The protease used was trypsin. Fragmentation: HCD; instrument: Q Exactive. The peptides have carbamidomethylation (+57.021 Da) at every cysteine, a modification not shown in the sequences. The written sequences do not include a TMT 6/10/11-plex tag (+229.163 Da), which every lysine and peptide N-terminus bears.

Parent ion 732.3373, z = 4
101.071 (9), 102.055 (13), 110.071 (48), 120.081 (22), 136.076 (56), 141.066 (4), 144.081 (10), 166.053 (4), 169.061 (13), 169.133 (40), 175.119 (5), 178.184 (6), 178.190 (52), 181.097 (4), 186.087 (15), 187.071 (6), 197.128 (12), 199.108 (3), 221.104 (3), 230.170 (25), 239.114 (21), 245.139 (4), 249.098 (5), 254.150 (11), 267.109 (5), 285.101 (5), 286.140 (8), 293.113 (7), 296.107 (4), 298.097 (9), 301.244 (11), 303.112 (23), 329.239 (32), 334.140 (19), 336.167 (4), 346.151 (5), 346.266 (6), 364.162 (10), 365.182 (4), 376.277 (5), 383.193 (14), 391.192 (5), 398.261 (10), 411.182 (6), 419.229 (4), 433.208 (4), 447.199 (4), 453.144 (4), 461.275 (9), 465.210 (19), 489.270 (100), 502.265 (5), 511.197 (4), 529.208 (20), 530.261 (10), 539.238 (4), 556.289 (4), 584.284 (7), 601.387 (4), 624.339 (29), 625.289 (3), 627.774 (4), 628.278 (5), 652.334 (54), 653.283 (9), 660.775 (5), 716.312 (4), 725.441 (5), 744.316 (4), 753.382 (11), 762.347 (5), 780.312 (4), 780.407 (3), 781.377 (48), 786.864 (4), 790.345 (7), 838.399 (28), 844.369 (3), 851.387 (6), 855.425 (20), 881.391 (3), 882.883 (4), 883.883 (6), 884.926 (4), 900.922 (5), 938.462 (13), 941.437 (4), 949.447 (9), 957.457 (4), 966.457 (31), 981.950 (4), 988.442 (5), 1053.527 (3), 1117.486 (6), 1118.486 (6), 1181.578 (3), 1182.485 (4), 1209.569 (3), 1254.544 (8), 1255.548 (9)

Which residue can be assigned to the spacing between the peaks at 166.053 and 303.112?
That is a gap of 137.059, so it matches histidine (H) (residue mass 137.059).

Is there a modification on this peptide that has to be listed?
Yes, the peptide carries oxidation on M22.

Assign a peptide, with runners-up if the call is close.
VCYEGQPVGEFIHCLQNHPEHM[Oxidation] (0.98)

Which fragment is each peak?
m/z 101.071: immonium Q
m/z 102.055: immonium E
m/z 110.071: immonium H
m/z 120.081: immonium F
m/z 136.076: immonium Y
m/z 166.053: y1
m/z 169.061: int(EG-18)
m/z 169.133: int(PV-28)
m/z 186.087: int(GQ)
m/z 187.071: int(EG)
m/z 197.128: int(PV)
m/z 230.170: cleaved tag
m/z 239.114: y2-64
m/z 249.098: int(EH-18)
m/z 254.150: int(PVG)
m/z 267.109: int(EH)
m/z 285.101: y2-18
m/z 286.140: int(VGE)
m/z 293.113: int(YE)
m/z 298.097: int(HC)
m/z 301.244: a1
m/z 303.112: y2
m/z 329.239: b1
m/z 334.140: int(GEF)
m/z 346.151: int(HPE-18)
m/z 364.162: int(HPE)
m/z 383.193: int(PVGE)
m/z 411.182: int(IHC)
m/z 433.208: int(VGEF)
m/z 453.144: int(CYE)
m/z 461.275: a2
m/z 465.210: y4-64
m/z 489.270: b2
m/z 511.197: y4-18
m/z 529.208: y4
m/z 530.261: int(PVGEF)
m/z 539.238: int(HCLQ)
m/z 624.339: a3
m/z 652.334: b3
m/z 716.312: y11^2
m/z 753.382: a4
m/z 780.312: y6
m/z 781.377: b4
m/z 838.399: b5
m/z 844.369: y7-64
m/z 882.883: y14^2
m/z 938.462: a6
m/z 957.457: y8-64
m/z 966.457: b6
m/z 1117.486: y9-64
m/z 1118.486: y9-64 isotope
m/z 1254.544: y10-64
m/z 1255.548: y10-64 isotope

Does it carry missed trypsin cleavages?
None were missed.

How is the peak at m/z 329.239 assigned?
m/z: 329.239 | Ion: b1 | Description: the first residue (V), charge 1+

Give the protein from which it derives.
Glycerol-3-phosphate dehydrogenase [NAD(+)], cytoplasmic (GPD1, P21695), residues 328 to 349.